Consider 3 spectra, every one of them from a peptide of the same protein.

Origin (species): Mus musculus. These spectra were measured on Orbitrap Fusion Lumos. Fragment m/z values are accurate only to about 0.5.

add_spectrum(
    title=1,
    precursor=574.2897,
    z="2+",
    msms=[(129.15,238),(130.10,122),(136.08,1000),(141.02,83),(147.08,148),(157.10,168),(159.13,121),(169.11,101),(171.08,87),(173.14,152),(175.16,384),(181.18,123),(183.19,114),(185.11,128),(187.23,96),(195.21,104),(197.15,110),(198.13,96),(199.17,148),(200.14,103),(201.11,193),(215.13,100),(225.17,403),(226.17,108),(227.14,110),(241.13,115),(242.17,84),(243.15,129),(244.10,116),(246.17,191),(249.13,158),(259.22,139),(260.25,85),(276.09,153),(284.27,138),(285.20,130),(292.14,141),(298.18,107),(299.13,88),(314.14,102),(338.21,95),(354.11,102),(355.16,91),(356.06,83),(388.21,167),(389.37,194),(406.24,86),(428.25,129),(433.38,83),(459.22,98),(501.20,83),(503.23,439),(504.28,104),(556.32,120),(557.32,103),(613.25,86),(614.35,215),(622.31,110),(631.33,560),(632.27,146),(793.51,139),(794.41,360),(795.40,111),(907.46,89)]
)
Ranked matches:
#1 [Dehydrated]-EELYQNLTR, 99%
Annotated peaks:
m/z 175.16: y1
m/z 276.09: y2
m/z 389.37: y3
m/z 503.23: y4
m/z 631.33: y5
m/z 794.41: y6
m/z 907.46: y7
m/z 241.13: b2
m/z 354.11: b3
m/z 157.10: y1-H2O
m/z 136.08: Imm-Y
m/z 504.28: y4 M+1
m/z 632.27: y5 M+1
m/z 795.40: y6 M+1

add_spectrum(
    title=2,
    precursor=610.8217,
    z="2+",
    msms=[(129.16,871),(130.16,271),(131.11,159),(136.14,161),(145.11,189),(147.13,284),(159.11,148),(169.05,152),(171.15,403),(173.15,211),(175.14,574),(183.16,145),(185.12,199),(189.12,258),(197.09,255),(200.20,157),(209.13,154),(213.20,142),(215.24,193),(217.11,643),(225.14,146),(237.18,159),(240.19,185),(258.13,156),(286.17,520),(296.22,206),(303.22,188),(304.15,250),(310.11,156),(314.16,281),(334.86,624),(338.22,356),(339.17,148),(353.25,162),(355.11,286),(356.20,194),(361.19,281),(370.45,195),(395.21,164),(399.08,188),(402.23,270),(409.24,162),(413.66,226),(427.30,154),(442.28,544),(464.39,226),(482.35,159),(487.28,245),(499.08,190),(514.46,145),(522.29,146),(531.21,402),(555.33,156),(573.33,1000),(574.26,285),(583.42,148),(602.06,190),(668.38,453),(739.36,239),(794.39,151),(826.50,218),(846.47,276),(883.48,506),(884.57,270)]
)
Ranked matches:
#1 [Ammonia-loss]-QLLGSAHEVQR, 99%
Annotated peaks:
m/z 175.14: y1
m/z 303.22: y2
m/z 402.23: y3
m/z 531.21: y4
m/z 668.38: y5
m/z 334.86: y5 2+
m/z 739.36: y6
m/z 370.45: y6 2+
m/z 826.50: y7
m/z 883.48: y8
m/z 442.28: y8 2+
m/z 555.33: y10 2+
m/z 225.14: b2
m/z 338.22: b3
m/z 395.21: b4
m/z 482.35: b5
m/z 286.17: y2-NH3
m/z 197.09: a2
m/z 602.06: parent-H2O 2+
m/z 884.57: y8 M+1

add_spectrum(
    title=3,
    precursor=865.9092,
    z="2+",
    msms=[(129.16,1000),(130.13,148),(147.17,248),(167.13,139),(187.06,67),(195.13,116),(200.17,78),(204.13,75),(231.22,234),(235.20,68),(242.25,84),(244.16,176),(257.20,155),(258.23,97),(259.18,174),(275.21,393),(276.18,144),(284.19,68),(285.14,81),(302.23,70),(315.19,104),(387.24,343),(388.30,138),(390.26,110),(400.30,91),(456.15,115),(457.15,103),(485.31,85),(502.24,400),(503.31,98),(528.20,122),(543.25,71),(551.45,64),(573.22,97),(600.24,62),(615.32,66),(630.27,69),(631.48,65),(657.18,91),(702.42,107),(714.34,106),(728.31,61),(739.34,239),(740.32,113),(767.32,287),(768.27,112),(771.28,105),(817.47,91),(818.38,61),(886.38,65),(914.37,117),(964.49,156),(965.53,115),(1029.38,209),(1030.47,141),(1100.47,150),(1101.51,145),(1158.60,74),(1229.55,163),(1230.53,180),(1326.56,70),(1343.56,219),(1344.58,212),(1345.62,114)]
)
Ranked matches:
#1 [Ammonia-loss]-QFQDAGHFDAENIKK, 99%
Annotated peaks:
m/z 147.17: y1
m/z 275.21: y2
m/z 388.30: y3
m/z 702.42: y6
m/z 817.47: y7
m/z 964.49: y8
m/z 551.45: y9 2+
m/z 1158.60: y10
m/z 259.18: b2
m/z 387.24: b3
m/z 502.24: b4
m/z 573.22: b5
m/z 630.27: b6
m/z 767.32: b7
m/z 914.37: b8
m/z 1029.38: b9
m/z 1100.47: b10
m/z 1343.56: b12
m/z 129.16: y1-H2O
m/z 257.20: y2-H2O
m/z 231.22: a2
m/z 739.34: a7
m/z 886.38: a8
m/z 485.31: y4-NH3 or b4-NH3
m/z 1229.55: y11 or b11
m/z 503.31: b4 M+1
m/z 768.27: b7 M+1
m/z 818.38: y7 M+1
m/z 965.53: y8 M+1
m/z 1030.47: b9 M+1

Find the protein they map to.
Spectrin alpha chain, non-erythrocytic 1 (Sptan1, P16546).